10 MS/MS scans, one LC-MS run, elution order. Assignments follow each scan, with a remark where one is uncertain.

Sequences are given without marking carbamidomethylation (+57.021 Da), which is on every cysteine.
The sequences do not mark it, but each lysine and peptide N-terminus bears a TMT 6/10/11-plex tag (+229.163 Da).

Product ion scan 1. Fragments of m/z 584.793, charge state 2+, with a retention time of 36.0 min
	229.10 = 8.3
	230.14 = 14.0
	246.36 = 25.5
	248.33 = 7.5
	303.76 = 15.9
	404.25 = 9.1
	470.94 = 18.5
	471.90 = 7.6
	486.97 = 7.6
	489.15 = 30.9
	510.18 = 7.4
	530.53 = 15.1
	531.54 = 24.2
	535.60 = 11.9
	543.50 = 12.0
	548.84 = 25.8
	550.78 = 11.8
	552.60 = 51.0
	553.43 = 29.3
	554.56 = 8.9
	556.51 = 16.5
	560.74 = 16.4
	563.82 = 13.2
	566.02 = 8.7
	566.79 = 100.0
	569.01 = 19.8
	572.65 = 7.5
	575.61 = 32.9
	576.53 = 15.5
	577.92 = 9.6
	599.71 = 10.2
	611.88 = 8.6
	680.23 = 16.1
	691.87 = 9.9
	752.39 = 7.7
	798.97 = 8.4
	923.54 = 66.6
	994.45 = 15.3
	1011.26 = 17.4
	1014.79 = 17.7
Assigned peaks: 229.10 -> y2-NH3, 246.36 -> y2, 489.15 -> y4, 575.61 -> parent-H2O++, 680.23 -> b4, 923.54 -> b6, 994.45 -> b7
Rank 1: SYAENEAR
Confidence: speculative, 35%

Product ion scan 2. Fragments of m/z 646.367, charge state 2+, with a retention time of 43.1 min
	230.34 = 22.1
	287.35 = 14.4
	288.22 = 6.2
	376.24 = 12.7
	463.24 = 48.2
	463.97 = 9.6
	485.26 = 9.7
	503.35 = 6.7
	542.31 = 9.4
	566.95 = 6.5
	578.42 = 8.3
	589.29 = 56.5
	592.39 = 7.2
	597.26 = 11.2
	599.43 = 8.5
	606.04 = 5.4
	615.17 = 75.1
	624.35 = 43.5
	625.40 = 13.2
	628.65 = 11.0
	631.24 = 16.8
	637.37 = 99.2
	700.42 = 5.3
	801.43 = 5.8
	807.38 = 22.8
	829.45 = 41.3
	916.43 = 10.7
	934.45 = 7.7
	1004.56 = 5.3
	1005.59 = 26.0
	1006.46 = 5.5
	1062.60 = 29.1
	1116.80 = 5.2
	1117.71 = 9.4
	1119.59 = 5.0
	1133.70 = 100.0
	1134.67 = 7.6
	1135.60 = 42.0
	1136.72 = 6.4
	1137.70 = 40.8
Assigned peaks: none
Rank 1: unassigned

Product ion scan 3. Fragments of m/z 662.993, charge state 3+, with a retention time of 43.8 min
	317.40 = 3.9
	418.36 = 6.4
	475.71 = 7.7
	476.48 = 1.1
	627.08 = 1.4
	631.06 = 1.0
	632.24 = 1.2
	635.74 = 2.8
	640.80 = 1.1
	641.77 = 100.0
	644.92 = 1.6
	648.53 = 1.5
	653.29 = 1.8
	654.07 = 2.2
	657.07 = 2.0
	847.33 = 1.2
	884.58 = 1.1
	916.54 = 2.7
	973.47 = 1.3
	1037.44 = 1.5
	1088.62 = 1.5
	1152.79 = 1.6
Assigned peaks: 317.40 -> y3++, 418.36 -> y5++, 475.71 -> y6++, 657.07 -> parent-H2O+++, 1037.44 -> b8
Rank 1: ACGM(+15.99)TVGDDSDTKR
Confidence: tentative, 60%

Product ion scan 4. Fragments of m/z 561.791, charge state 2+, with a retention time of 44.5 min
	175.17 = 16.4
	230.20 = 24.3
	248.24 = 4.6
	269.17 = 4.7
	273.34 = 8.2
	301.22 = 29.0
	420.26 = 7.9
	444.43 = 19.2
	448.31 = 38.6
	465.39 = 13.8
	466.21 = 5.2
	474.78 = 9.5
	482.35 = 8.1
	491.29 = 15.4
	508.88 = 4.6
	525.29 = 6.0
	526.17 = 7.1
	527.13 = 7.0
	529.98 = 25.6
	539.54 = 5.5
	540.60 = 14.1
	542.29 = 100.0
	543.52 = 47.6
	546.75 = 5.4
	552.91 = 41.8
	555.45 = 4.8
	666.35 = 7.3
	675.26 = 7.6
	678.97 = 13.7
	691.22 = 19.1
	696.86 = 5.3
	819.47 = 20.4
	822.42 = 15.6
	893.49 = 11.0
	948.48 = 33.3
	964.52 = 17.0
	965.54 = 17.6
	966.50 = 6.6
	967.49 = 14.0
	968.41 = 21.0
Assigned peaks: 175.17 -> y1, 273.34 -> a1, 301.22 -> b1, 420.26 -> a2, 448.31 -> b2, 542.29 -> y4-H2O, 552.91 -> parent-H2O++, 675.26 -> y5, 819.47 -> b5, 822.42 -> y6, 948.48 -> b6
Rank 1: AFDQQER
Confidence: fair, 70%

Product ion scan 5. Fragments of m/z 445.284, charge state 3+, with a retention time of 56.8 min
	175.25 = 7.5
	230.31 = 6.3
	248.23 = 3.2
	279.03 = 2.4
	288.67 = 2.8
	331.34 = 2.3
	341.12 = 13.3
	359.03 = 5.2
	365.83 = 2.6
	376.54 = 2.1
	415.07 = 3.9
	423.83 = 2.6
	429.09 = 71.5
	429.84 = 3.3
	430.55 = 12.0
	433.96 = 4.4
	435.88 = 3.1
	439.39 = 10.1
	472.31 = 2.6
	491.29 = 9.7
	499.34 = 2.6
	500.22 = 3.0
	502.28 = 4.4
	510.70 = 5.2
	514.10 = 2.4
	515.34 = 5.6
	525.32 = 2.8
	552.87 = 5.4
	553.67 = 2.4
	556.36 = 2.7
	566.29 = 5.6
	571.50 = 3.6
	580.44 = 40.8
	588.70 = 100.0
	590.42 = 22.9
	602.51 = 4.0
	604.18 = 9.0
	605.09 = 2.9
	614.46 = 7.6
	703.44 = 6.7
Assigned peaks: 175.25 -> y1, 331.34 -> b1, 365.83 -> y4++, 439.39 -> parent-H2O+++, 491.29 -> b2, 580.44 -> b6++, 604.18 -> b3, 605.09 -> b3 13C, 703.44 -> b4
Rank 1: TCIVVKR
Confidence: tentative, 60%

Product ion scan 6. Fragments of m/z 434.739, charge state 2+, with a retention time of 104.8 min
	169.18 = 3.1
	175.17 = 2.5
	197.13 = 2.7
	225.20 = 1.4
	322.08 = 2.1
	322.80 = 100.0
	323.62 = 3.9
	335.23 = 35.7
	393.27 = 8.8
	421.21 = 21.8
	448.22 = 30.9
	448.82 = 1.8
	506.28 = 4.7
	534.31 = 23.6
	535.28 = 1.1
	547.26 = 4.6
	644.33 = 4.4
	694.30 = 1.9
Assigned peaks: none
Rank 1: unknown

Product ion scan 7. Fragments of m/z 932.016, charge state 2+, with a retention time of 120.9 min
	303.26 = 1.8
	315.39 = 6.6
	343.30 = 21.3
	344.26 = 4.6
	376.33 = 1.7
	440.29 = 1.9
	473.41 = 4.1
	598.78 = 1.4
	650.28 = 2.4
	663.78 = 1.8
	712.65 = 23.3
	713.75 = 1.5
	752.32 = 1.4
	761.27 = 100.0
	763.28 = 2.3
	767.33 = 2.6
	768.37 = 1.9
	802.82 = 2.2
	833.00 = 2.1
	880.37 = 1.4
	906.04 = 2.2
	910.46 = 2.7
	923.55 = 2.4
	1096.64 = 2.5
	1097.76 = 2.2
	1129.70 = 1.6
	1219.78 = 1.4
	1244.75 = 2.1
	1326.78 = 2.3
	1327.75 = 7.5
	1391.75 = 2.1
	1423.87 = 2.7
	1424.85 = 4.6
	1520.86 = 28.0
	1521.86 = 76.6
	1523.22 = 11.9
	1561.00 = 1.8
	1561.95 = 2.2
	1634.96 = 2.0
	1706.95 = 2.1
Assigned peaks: 303.26 -> y2, 315.39 -> a1, 343.30 -> b1, 440.29 -> b2, 650.28 -> y5, 712.65 -> y12++, 761.27 -> y13++, 763.28 -> y6, 1326.78 -> y11, 1423.87 -> y12, 1520.86 -> y13, 1561.00 -> b12
Rank 1: LPPPTTYTLAFEQR
Confidence: good, 90%
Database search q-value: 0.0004 | Source protein: Alpha/beta-glucosidase agdc (PAPYR_7797, A0ABQ8UG69)

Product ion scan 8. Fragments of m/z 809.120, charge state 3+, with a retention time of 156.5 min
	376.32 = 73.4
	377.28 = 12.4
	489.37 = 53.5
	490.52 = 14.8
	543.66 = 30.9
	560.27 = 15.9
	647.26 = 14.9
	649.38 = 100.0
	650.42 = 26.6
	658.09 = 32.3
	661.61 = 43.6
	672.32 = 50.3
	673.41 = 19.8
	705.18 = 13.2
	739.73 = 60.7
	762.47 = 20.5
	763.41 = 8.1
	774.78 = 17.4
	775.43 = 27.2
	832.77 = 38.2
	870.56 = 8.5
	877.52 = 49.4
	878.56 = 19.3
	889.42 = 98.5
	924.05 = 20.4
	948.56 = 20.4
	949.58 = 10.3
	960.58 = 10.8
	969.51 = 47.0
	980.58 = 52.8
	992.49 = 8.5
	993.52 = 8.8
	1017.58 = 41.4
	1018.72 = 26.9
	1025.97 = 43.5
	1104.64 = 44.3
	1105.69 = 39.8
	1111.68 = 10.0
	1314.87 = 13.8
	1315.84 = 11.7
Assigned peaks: 376.32 -> y1, 377.28 -> y1 13C, 489.37 -> y2, 490.52 -> y2 13C, 649.38 -> y3, 650.42 -> y3 13C, 658.09 -> b10++, 661.61 -> y9++, 672.32 -> b4, 673.41 -> b4 13C, 705.18 -> y10++, 739.73 -> b11++, 762.47 -> y4, 763.41 -> y4 13C, 774.78 -> b12++, 832.77 -> b13++, 870.56 -> b6, 877.52 -> y5, 878.56 -> y5 13C, 889.42 -> b14++, 948.56 -> y6, 949.58 -> y6 13C, 1017.58 -> b7, 1018.72 -> b7 13C, 1025.97 -> b16++, 1104.64 -> b8, 1111.68 -> y7, 1314.87 -> b10, 1315.84 -> b10 13C
Rank 1: SLIEPTFSPIYADLCLK
Confidence: firm, 99%
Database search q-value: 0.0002 | Source protein: Eukaryotic translation initiation factor 4G (PAPYR_1561, A0ABQ8URW8)

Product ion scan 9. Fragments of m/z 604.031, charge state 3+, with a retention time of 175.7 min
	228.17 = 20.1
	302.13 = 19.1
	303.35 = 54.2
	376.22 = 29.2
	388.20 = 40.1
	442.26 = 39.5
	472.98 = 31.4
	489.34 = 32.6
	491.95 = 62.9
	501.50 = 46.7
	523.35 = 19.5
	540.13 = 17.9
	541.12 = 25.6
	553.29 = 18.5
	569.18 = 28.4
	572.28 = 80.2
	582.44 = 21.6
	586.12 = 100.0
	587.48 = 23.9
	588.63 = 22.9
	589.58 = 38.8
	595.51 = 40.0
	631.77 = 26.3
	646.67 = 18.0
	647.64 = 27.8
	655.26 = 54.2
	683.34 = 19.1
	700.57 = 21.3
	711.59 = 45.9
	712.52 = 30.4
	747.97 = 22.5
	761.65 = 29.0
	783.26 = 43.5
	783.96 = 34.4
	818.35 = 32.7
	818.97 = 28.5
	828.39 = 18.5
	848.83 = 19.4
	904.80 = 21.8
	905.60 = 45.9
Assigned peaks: 228.17 -> y2-H2O, 388.20 -> y4, 491.95 -> b8++, 501.50 -> y5, 572.28 -> y6, 655.26 -> b11++, 683.34 -> b5 or y7-NH3, 700.57 -> y7, 783.26 -> b14++, 818.35 -> b15++, 828.39 -> y8
Rank 1: LGGLLAEVQQALAAAR
Confidence: good, 90%
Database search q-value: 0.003 | Source protein: Uncharacterized protein (PAPYR_7314, A0ABQ8UD80)

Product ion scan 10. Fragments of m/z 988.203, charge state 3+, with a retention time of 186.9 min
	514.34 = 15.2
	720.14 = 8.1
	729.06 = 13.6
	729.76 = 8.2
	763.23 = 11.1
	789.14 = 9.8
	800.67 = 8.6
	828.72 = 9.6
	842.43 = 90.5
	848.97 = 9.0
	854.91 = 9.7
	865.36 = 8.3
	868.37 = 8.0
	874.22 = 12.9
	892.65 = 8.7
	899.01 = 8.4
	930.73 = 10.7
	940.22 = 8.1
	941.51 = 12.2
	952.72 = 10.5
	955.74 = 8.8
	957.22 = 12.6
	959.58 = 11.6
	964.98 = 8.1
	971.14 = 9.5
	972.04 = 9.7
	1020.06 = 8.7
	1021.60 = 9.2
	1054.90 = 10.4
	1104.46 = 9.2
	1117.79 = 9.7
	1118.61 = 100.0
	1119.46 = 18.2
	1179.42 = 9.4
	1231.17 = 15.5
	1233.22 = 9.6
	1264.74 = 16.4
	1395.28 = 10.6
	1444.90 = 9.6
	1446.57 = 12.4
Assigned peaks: none
Rank 1: no reliable match

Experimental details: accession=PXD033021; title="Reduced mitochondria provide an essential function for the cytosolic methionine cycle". Species of origin: Paratrimastix pyriformis. Experimental condition: material: cells; tmt channels: differential centrifugation subcellular fractions (LOPIT). The protease here was trypsin. Tandem mass spectra were obtained on Orbitrap Fusion by means of CID fragmentation. Low-resolution MS/MS; allow 0.5 m/z on fragment masses.